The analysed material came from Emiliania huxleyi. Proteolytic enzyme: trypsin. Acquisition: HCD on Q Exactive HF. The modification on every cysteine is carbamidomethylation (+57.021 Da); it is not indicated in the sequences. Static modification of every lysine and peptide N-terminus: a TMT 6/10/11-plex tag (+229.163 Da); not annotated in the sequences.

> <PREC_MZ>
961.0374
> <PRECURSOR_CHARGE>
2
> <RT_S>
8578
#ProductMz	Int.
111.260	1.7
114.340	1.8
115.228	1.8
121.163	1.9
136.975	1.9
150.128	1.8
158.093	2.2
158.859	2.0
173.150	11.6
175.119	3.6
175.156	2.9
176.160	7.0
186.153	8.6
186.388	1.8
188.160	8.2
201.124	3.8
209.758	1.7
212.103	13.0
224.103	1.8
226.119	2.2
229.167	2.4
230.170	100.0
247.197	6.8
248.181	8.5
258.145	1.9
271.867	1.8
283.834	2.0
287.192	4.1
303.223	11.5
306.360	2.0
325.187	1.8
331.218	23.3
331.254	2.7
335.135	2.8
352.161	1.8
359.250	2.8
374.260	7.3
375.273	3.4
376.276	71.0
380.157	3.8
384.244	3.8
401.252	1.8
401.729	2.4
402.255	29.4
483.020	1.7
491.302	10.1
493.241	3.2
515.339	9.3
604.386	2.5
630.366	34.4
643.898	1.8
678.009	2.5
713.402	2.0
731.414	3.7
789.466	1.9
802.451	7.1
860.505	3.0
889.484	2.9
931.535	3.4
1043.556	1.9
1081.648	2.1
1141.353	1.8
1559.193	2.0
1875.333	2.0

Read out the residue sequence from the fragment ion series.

With m/z 961.0374 and charge 2+, the precursor has a neutral mass of 1920.060 Da.

For the y series, read from the C-terminus and start from water plus a proton (19.018):
y1 376.276: +357.258 = K(+229.16)
y2 491.302: +115.026 = D
y3 604.386: +113.084 = L/I
y5 789.466: +185.080 = perhaps A + N, or G + Q (order unknown)
y6 860.505: +71.039 = A
y7 931.535: +71.030 = A
From the final y ion to the whole peptide (MH+): 989.53 = a gap that this step does not resolve

b-ion series, N-terminus onward, starting at 1.007 (a proton):
b1 331.218: +330.211 = T with the terminal +229.16
b2 402.255: +71.037 = A
b3 515.339: +113.084 = L/I
b4 630.366: +115.027 = D
b5 731.414: +101.048 = T
b6 802.451: +71.037 = A
b7 889.484: +87.033 = S

Given the precursor mass, the b ion at 889.484 and the y ion at 931.535 break bonds that are 101.06 apart: T

What the steps support is TALDTASTAA<185.080>LDK; they leave the rest open. Any L could be I.

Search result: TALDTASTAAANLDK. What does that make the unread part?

185.080 = AN (calculated 185.080)
Whole peptide: calculated 1920.057 Da, measured 1920.060.

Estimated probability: 0.99
Interpreted peaks:
whole tag	230.170
a1	303.223
b1	331.218
y1-NH3	359.250
a2	374.260
y1	376.276
b2-H2O	384.244
b2	402.255
y2	491.302
b3	515.339
y3	604.386
b4	630.366
b5-H2O	713.402
b5	731.414
y5	789.466
b6	802.451
y6	860.505
b7	889.484
y7	931.535
b9-H2O	1043.556